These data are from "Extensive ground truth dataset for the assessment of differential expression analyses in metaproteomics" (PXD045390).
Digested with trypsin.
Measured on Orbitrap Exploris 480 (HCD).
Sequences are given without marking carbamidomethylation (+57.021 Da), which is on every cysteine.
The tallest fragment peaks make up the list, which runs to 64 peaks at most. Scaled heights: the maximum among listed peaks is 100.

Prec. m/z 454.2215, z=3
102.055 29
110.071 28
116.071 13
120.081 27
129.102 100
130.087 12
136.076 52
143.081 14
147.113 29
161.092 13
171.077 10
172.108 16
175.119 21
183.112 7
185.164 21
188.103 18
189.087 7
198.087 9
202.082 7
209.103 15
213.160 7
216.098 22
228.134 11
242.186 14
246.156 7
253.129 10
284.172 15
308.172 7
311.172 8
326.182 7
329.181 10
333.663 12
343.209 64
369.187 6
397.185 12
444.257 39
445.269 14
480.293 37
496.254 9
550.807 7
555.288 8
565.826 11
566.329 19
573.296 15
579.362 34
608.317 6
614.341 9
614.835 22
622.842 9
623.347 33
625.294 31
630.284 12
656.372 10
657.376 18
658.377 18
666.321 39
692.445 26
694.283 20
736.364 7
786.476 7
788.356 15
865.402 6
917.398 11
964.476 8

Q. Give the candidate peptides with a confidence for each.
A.
1. STAHVEYETPAR	firm

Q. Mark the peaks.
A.
* 343.209 = y3
* 136.076 = immonium Y
* 444.257 = y4
* 625.294 = b6
* 102.055 = immonium E
* 110.071 = immonium H
* 175.119 = y1
* 172.108 = y3^2
* 788.356 = b7
* 573.296 = y5
* 161.092 = a2
* 397.185 = b4
* 917.398 = b8
* 171.077 = b2-18
* 496.254 = b5
* 964.476 = y8
* 555.288 = y5-18
* 246.156 = y2
* 189.087 = b2
* 326.182 = y3-17
* 308.172 = AHV internal
* 736.364 = y6
* 865.402 = y7
* 369.187 = a4

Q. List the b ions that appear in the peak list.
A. b2, b4, b5, b6, b7 and b8.

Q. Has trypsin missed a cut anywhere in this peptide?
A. No site was missed.

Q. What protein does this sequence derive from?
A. Elongation factor Tu (tuf1, Q1MIE3, Rhizobium johnstonii), residues 59 to 70; it is shared, with other genes numbering 2.

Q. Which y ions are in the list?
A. y1, y2, y3, y4, y5, y6, y7 and y8.